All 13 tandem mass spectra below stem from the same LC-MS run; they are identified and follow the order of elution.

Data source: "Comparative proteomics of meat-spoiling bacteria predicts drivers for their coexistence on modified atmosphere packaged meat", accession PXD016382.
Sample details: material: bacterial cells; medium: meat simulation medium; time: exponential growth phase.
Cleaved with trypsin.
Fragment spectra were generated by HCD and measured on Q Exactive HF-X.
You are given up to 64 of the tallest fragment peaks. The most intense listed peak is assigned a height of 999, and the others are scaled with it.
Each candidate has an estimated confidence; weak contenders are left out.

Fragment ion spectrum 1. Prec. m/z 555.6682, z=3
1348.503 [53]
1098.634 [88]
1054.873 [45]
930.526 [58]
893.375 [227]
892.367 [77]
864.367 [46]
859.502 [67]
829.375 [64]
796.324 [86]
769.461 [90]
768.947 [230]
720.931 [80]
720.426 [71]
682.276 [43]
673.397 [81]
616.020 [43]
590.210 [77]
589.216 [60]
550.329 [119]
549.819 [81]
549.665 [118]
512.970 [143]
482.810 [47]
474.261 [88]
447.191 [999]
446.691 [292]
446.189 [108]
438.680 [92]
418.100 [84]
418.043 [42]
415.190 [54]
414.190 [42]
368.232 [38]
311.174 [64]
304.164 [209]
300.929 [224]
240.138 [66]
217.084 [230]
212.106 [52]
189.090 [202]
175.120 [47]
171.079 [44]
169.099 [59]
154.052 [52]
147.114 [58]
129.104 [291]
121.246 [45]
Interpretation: KPAAAKPAASVAKPTEK
Reliability: 99%
PTMs: none
Calculated mass: 1663.9621 Da
Backbone bonds with an ion: 9 of 16
Protein: Small ribosomal subunit protein bS16 (rpsP, A0A9Q3XUV9)
Organism: Leuconostoc gasicomitatum
Interpreted peaks:
129.104  y1-H2O
147.114  y1
368.232  b4
474.261  y4
512.970  y16+++
549.665  p-H2O+++
549.819  y11++
550.329  b6-NH3
673.397  y6
720.426  y15++
720.931  y15++ iso1
768.947  y16++
859.502  y8
930.526  y9
1098.634  y11

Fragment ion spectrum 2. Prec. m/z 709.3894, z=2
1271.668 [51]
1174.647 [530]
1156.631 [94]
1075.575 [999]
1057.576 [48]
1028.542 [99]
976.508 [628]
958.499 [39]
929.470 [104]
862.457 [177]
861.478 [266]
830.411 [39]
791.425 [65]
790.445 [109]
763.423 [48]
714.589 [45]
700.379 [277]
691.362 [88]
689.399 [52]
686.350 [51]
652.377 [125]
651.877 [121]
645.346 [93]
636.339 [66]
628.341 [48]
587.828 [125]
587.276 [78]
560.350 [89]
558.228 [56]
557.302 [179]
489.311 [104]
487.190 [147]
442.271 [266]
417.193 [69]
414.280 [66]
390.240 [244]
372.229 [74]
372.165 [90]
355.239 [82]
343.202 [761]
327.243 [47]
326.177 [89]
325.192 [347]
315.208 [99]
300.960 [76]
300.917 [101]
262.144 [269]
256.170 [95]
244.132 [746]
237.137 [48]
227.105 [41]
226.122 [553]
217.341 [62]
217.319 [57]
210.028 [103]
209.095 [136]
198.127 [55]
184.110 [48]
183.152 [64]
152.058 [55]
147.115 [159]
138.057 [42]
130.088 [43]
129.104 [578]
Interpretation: DKVVDATEAVKDK
Reliability: 99%
PTMs: none
Calculated mass: 1416.7460 Da
Backbone bonds with an ion: 12 of 12
Interpreted peaks:
129.104  y1-H2O
130.088  y1-NH3
147.115  y1
226.122  b2-H2O
227.105  b2-NH3
244.132  b2
262.144  y2
315.208  a3
325.192  b3-H2O
326.177  b3-NH3
327.243  int. KVV
343.202  b3
372.229  y3-H2O
390.240  y3
442.271  b4
489.311  y4
557.302  b5
560.350  y5
587.828  y11++
628.341  b6
636.339  b12++
651.877  y12++
652.377  y12++ iso1
689.399  y6
700.379  p-H2O++
790.445  y7
861.478  y8
929.470  b9
958.499  y9-H2O
976.508  y9
1028.542  b10
1057.576  y10-H2O
1075.575  y10
1156.631  b11
1174.647  y11
1271.668  b12

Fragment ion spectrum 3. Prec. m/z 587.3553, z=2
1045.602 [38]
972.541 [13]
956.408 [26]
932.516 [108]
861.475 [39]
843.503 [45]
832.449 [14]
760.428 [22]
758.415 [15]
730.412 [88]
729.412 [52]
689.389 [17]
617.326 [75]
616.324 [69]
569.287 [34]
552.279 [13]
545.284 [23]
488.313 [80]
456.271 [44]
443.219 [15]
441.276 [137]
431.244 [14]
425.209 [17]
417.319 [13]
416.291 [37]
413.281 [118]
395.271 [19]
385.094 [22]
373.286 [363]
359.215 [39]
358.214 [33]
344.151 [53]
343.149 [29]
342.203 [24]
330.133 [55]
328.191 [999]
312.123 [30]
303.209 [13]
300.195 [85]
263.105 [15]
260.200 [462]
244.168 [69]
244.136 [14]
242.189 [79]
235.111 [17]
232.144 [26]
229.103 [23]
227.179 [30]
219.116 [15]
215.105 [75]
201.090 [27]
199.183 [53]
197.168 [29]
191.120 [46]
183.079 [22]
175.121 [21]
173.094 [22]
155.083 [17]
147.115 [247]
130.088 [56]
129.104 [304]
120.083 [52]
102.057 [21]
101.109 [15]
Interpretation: KIATAASDLGVK
Reliability: 90%
PTMs: none
Calculated mass: 1172.6765 Da
Backbone bonds with an ion: 8 of 11
Interpreted peaks:
101.109  a1
129.104  y1-H2O
130.088  y1-NH3
147.115  y1
242.189  b2
303.209  y3
416.291  y4
431.244  y9++
689.389  y7
758.415  b8
760.428  y8
861.475  y9
932.516  y10
1045.602  y11
Likely also present: EAEIIANAGQR (2+, m/z 586.32): y1 175.121, b2 201.090, b3 330.133, b4 443.219, y5 545.284, y6 616.324, y7 729.412

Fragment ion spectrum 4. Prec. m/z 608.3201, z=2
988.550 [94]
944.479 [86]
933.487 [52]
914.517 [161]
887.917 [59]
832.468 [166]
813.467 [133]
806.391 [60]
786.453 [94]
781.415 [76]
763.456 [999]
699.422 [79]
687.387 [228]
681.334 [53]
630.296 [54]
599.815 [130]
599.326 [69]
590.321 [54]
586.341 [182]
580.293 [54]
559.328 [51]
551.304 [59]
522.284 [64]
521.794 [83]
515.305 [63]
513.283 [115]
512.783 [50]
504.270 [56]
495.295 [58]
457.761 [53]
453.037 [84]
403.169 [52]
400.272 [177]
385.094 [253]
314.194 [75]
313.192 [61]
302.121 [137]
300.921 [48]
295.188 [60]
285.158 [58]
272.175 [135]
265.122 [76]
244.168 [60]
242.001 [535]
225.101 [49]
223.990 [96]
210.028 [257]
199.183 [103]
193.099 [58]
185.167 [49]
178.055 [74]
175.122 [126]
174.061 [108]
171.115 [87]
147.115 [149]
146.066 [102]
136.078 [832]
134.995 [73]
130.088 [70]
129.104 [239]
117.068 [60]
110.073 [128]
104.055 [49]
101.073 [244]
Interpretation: [Acetyl]-MQTNLADKPR
Reliability: 99%
PTMs: acetylation on the N-terminus
Calculated mass: 1214.6078 Da
Backbone bonds with an ion: 9 of 9
Interpreted peaks:
101.073  imm Q
104.055  imm M
146.066  a1
174.061  b1
175.122  y1
272.175  y2
285.158  y5-NH3++
302.121  b2
400.272  y3
403.169  b3
457.761  y8++
512.783  y9-H2O++
513.283  y9-NH3++
515.305  y4
521.794  y9++
586.341  y5
630.296  b5
699.422  y6
813.467  y7
914.517  y8

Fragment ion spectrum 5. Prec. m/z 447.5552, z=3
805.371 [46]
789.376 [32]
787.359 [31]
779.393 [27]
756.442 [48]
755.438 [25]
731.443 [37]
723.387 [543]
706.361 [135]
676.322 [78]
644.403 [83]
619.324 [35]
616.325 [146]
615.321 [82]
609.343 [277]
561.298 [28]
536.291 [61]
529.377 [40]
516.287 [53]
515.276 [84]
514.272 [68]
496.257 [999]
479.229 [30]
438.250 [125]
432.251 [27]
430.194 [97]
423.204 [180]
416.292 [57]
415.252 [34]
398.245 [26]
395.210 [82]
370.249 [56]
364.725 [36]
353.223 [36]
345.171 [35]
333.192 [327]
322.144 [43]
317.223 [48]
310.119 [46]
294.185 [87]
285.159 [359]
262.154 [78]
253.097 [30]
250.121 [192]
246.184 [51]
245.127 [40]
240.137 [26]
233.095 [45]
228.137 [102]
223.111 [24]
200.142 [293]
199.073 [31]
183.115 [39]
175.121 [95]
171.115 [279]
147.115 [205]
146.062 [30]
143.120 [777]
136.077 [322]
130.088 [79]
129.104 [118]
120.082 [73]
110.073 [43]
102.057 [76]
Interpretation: HDGILEDEDGIK
Reliability: 90%
PTMs: none
Calculated mass: 1339.6256 Da
Backbone bonds with an ion: 9 of 11
Protein: Aldehyde-alcohol dehydrogenase (adhE, A0ABS7V234)
Organism: Leuconostoc gelidum
Interpreted peaks:
102.057  imm E
110.073  imm H
129.104  y1-H2O
130.088  y1-NH3
147.115  y1
253.097  b2
310.119  b3
317.223  y3
395.210  a4
423.204  b4
432.251  y4
536.291  b5
561.298  y5
676.322  y6
787.359  y7-H2O
805.371  y7

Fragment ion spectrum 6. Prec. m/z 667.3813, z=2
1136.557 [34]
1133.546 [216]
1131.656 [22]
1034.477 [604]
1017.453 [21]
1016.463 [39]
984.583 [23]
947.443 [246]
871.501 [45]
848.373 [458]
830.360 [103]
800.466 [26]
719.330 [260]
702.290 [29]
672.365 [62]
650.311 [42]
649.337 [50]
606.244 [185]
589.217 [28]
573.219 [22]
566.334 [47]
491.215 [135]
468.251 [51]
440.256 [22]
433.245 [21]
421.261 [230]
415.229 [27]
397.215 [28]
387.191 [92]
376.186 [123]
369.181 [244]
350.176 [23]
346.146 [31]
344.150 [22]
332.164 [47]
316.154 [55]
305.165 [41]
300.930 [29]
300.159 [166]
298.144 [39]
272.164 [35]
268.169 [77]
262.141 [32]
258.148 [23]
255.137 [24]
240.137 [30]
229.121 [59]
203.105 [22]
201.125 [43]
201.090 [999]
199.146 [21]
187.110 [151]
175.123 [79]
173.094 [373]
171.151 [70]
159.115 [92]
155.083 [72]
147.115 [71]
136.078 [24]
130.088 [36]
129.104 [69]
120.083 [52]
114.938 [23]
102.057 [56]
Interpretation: TTFLAKPGEIEK
Reliability: 90%
PTMs: none
Calculated mass: 1332.7289 Da
Backbone bonds with an ion: 6 of 11
Interpreted peaks:
102.057  imm E
120.083  imm F
129.104  y1-H2O
130.088  y1-NH3
147.115  y1
203.105  b2
258.148  y2-H2O
332.164  b3-H2O
350.176  b3
566.334  y10++
672.365  y6
800.466  y7
871.501  y8
984.583  y9
1131.656  y10
Likely also present: AEVSVELDDNDK (2+, m/z 667.32): b2 201.090, y2 262.141, b3 300.159, y3 376.186, b4 387.191, y4 491.215, y5 606.244, y6 719.330, y7 848.373, y8 947.443, y9 1034.477, y10 1133.546

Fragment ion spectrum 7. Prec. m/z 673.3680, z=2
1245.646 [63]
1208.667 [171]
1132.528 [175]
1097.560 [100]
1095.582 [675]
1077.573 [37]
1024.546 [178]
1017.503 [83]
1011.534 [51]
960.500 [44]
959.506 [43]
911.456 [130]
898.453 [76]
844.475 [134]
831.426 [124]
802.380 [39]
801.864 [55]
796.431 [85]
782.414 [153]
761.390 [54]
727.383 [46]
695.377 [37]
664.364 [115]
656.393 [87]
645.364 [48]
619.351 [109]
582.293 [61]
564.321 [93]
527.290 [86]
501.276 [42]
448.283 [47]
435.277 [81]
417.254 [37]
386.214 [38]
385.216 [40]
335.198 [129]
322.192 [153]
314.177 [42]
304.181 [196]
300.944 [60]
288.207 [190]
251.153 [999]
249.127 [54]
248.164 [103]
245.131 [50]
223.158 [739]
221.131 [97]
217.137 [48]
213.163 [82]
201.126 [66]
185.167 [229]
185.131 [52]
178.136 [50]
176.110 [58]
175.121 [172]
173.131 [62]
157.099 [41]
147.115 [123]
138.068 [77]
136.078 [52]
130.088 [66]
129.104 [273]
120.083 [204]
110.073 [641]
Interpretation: HLALEYGNLSTK
Reliability: 99%
PTMs: none
Calculated mass: 1344.7038 Da
Backbone bonds with an ion: 10 of 11
Protein: UPF0397 protein KII88_08360 (KII88_08360, A0AB35G0N5)
Organism: Leuconostoc gelidum
Interpreted peaks:
110.073  imm H
129.104  y1-H2O
130.088  y1-NH3
136.078  imm Y
147.115  y1
173.131  int. LS-CO
185.131  int. LA
201.126  int. LS
223.158  a2
248.164  y2
251.153  b2
304.181  b3-H2O
314.177  int. ALE
322.192  b3
335.198  y3
435.277  b4
448.283  y4
564.321  b5
619.351  y6
664.364  p-H2O++
727.383  b6
782.414  y7
898.453  b8
911.456  y8
1011.534  b9
1024.546  y9
1077.573  y10-H2O
1095.582  y10
1208.667  y11
Likely also present: FTSDVTLSYQGK (2+, m/z 673.34): b2 249.127, y5 582.293, y6 695.377, y7 796.431, y10 1097.560

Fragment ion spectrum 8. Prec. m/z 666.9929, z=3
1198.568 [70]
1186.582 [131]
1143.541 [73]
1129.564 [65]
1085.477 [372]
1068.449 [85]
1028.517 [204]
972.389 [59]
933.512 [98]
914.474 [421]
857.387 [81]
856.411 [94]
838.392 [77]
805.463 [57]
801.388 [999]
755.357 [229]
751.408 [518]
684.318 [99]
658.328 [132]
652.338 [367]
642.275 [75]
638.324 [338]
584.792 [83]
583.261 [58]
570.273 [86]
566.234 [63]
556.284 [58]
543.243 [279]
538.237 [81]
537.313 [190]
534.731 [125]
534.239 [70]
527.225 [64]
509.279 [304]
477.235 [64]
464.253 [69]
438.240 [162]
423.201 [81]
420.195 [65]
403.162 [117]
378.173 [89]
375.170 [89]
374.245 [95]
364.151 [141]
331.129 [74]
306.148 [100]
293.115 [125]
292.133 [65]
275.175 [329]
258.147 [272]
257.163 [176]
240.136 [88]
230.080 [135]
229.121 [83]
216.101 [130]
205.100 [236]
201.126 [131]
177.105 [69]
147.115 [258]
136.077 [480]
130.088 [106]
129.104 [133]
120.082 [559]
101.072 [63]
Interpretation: IDGHFNATNDIYEAYQK
Reliability: 90%
PTMs: none
Calculated mass: 1997.9119 Da
Backbone bonds with an ion: 13 of 16
Interpreted peaks:
101.072  imm Q
120.082  imm F
129.104  y1-H2O
130.088  y1-NH3
136.077  imm Y
147.115  y1
201.126  a2
216.101  int. TN
229.121  b2
230.080  int. ND
257.163  y2-H2O
258.147  a3
275.175  y2
292.133  int. YQ
293.115  int. YE
331.129  int. TND
420.195  b8-NH3++
423.201  b4
438.240  y3
509.279  y4
534.239  b10-H2O++
534.731  b10-NH3++
543.243  b10++
570.273  b5
638.324  y5
684.318  b6
755.357  b7
801.388  y6
838.392  b8-H2O
856.411  b8
914.474  y7
1068.449  b10-NH3
1085.477  b10
1143.541  y9
1198.568  b11

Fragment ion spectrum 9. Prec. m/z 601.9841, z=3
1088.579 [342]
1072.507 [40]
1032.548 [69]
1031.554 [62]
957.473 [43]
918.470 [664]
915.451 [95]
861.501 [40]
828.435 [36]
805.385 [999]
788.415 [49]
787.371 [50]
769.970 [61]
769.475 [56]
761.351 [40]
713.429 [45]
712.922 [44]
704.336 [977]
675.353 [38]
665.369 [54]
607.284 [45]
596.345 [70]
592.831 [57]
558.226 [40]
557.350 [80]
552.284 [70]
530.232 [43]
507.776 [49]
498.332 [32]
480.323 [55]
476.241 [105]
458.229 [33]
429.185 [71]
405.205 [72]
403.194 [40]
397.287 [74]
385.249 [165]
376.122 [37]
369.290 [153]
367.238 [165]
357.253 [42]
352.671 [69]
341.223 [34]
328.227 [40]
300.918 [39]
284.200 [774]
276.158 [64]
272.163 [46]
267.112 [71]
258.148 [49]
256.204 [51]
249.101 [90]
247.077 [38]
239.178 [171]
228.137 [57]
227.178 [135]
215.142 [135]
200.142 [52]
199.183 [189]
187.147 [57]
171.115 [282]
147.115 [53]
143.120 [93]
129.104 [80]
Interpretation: KGFDINITPQDEADLK
Reliability: 90%
PTMs: none
Calculated mass: 1802.9050 Da
Backbone bonds with an ion: 3 of 15
Interpreted peaks:
129.104  y1-H2O
147.115  y1
458.229  y8++
675.353  b6
915.451  y8
Likely also present: MDEYIFTER (2+, m/z 602.28): b2 247.077, b3 376.122, y4 552.284, y5 665.369, y6 828.435, y7 957.473, y8 1072.507

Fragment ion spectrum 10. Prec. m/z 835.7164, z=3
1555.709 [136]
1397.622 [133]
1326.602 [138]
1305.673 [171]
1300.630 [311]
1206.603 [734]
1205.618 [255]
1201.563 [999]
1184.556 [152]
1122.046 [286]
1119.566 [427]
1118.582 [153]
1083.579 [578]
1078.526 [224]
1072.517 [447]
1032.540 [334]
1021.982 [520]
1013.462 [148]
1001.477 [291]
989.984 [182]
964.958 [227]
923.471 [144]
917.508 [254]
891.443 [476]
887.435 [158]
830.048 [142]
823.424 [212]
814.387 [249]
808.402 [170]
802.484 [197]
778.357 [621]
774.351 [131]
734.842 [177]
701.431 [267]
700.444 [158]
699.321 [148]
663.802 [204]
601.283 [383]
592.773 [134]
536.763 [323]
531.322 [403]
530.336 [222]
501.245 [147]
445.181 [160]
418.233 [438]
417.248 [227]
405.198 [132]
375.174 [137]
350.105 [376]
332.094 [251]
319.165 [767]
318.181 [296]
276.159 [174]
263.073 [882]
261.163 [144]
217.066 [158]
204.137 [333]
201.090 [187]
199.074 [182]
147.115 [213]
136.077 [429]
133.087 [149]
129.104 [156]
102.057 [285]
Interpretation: M[Oxidation]DSLNM[Oxidation]ILSAAGQQDKYSDEEK
Reliability: 99%
PTMs: oxidation on M1 and oxidation on M6
Calculated mass: 2504.1047 Da
Backbone bonds with an ion: 12 of 21
Interpreted peaks:
102.057  imm E
129.104  y1-H2O
136.077  imm Y
147.115  y1
199.074  b2-CH4SO
263.073  b2
276.159  y2
332.094  b3-H2O
350.105  b3
375.174  int. LNM[Oxidation]
445.181  b4-H2O
663.802  y11++
699.321  y12++
734.842  y13++
778.357  y14++
814.387  p-CH4SO+++
830.048  p-NH3+++
891.443  y16++
964.958  y17++
989.984  y18-CH4SO++
1013.462  y8
1021.982  y18++
1078.526  y19++
1122.046  y20++
1300.630  b13-CH4SO
1326.602  y11
1555.709  y14

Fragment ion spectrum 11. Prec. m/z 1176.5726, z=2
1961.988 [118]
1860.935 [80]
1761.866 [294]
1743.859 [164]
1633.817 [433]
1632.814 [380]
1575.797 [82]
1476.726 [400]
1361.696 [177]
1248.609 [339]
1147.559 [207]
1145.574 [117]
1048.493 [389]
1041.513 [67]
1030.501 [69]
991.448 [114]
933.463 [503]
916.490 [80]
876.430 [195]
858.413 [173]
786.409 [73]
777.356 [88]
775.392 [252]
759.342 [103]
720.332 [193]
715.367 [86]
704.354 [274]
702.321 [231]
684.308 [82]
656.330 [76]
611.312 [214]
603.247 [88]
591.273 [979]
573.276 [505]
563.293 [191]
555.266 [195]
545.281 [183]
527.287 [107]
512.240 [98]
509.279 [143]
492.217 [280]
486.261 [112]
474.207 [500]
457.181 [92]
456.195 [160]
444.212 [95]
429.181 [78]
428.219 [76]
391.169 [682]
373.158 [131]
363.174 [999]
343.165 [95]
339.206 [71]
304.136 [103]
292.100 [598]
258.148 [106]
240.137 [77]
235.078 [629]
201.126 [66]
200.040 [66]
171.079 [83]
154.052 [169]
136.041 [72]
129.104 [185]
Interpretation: SM[Oxidation]GVTVEGVDLTVDGTAIKEDAE
Reliability: 99%
PTMs: oxidation on M2
Calculated mass: 2351.1050 Da
Backbone bonds with an ion: 15 of 22
Interpreted peaks:
171.079  b2-CH4SO
201.126  int. VT
235.078  b2
240.137  int. KE-H2O
258.148  int. KE
292.100  b3
304.136  int. M[Oxidation]GV
363.174  a4
373.158  b4-H2O
391.169  b4
428.219  b5-CH4SO
444.212  int. KEDA
474.207  b5-H2O
486.261  int. IKED
492.217  b5
527.287  b6-CH4SO
573.276  b6-H2O
591.273  y5
656.330  b7-CH4SO
702.321  b7-H2O
704.354  y6
720.332  b7
759.342  b8-H2O
775.392  y7
777.356  b8
858.413  b9-H2O
876.430  b9
933.463  y9
991.448  b10
1048.493  y10
1147.559  y11
1248.609  y12
1361.696  y13
1476.726  y14
1575.797  y15
1632.814  y16
1633.817  y16 iso1
1743.859  b18-H2O
1761.866  b18
1860.935  y18
1961.988  y19

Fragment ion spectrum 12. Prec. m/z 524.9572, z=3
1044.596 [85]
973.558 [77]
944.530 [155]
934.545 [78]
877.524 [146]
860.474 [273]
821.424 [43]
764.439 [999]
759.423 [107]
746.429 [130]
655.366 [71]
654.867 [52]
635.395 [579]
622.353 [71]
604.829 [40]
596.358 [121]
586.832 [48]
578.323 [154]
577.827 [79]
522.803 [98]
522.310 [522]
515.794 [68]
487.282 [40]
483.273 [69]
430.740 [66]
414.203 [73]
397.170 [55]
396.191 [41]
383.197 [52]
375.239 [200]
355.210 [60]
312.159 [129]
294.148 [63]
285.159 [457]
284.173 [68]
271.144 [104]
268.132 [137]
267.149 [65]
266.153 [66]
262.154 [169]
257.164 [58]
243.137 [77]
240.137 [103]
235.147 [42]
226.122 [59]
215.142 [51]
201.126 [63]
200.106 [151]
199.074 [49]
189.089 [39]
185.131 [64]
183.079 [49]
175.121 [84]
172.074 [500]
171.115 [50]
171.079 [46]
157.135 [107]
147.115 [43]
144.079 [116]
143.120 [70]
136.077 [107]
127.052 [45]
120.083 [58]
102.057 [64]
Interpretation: ESLAQAITYLQAHK
Reliability: 99%
PTMs: none
Calculated mass: 1571.8308 Da
Backbone bonds with an ion: 11 of 13
Interpreted peaks:
102.057  a1
136.077  imm Y
147.115  y1
189.089  a2
199.074  b2-H2O
267.149  y2-NH3
271.144  int. AQA
284.173  y2
312.159  b3-H2O
355.210  y3
383.197  b4-H2O
430.740  y7++
483.273  y4
487.282  y8++
522.803  y9++
577.827  y10-H2O++
578.323  y10-NH3++
586.832  y10++
596.358  y5
622.353  y11++
759.423  y6
860.474  y7
973.558  y8
1044.596  y9
Likely also present: NGLELFISR (2+, m/z 524.80): b2 172.074, y1 175.121, y2 262.154, b3 285.159, y3 375.239, b4 414.203, y4 522.310, y5 635.395, y6 764.439, y7 877.524, y8 934.545

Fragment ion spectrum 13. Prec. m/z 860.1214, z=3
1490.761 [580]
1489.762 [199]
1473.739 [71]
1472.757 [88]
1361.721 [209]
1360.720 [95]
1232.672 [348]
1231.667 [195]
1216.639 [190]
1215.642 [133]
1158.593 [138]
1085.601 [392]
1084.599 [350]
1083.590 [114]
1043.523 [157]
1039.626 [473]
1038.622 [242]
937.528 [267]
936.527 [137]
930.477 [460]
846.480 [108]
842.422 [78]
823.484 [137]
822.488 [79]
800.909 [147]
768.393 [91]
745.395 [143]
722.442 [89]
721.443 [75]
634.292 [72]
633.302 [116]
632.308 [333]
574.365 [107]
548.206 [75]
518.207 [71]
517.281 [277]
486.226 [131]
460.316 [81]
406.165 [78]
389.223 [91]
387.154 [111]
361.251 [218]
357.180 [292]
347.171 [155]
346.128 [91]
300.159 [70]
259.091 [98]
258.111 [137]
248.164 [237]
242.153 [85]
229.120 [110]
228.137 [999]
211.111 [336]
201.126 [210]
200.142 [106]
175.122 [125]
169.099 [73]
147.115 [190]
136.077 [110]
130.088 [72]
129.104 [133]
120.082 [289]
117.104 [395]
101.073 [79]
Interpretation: FKDLQTIATATTEDIANIDGIGDR
Reliability: 90%
PTMs: none
Calculated mass: 2577.2922 Da
Backbone bonds with an ion: 9 of 23
Protein: DNA ligase (ligA, A0AB35G0Y7)
Organism: Leuconostoc gelidum
Interpreted peaks:
101.073  imm Q
120.082  imm F
175.122  y1
347.171  y3
517.281  y5
632.308  y6
745.395  y7
768.393  b14++
846.480  b7
930.477  y9
1158.593  y11